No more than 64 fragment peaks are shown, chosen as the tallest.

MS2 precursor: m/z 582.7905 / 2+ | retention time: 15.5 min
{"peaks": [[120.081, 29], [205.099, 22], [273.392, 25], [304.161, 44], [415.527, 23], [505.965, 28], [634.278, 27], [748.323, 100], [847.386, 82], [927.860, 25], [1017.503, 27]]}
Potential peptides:
  FGIVNTNDER (prob. 90%)
Calculated mass: 1163.5571 Da; Precursor error: +8.0 ppm; Explained intensity: 77%; From protein: Glucose-1-phosphate adenylyltransferase (glgC, A0A4P9C7X1); Residues: 163-172; Neutral mass: 1163.566 Da
Interpreted peaks:
m/z 120.081: imm. F
m/z 205.099: b2
m/z 304.161: y2
m/z 634.278: y5
m/z 748.323: y6
m/z 847.386: y7
m/z 1017.503: y9

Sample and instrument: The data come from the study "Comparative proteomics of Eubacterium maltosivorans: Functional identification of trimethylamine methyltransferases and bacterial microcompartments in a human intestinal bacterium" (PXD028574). Species sampled: Eubacterium maltosivorans. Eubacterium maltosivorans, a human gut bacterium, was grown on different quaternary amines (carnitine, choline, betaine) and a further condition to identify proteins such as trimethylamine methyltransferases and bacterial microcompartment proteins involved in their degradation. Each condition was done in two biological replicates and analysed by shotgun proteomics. The sample: material: cells; medium: basal medium with 2.5 g/L peptone and 2.5 g/L yeast extract; treatment: betaine; dose: 20 mM; time: late exponential phase. Protease used: trypsin. Run on Orbitrap Exploris 480, fragmented with HCD.